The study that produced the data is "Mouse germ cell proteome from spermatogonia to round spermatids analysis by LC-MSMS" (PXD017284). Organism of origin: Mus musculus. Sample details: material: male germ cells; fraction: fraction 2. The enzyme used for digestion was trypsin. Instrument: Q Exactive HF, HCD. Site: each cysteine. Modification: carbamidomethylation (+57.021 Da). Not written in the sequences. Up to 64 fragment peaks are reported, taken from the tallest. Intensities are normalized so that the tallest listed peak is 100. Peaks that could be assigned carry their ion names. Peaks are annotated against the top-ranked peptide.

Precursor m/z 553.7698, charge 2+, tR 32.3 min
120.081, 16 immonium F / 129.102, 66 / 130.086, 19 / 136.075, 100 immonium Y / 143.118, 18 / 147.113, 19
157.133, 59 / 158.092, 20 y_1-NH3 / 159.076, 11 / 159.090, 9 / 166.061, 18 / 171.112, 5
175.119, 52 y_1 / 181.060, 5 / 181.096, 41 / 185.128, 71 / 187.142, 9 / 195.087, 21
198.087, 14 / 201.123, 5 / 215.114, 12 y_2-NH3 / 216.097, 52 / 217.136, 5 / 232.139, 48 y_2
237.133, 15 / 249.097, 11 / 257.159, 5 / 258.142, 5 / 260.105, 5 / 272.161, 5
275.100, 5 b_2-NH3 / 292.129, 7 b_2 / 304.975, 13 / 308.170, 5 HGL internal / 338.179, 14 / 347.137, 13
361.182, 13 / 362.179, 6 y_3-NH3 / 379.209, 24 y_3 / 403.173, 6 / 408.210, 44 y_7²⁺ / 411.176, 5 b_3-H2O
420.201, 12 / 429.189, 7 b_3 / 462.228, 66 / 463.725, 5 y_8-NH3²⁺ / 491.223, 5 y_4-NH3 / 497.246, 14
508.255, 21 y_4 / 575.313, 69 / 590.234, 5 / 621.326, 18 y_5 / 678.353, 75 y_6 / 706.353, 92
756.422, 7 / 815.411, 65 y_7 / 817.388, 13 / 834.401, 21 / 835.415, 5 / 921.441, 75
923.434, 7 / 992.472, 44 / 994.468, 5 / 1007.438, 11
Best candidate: YQHGLEFGR (prob. 99%)
Elemental formula: C50H71N15O14
Monoisotopic mass: 1105.5305 Da
Precursor mass error: -4.9 ppm
Intensity explained: 35%
Cleavages seen: 7 of 8
Source protein: N-alpha-acetyltransferase 25, NatB auxiliary subunit (Naa25, Q8BWZ3)
Taxon: Mus musculus
Neutral mass: 1105.525 Da
Likely interfering peptide: IASQMITEGR, charge 2, m/z 553.28; its peaks: b_2 185.13, b_3 272.16, y_3 361.18, y_4 462.23, y_5 575.31, y_6 706.35, y_8 921.44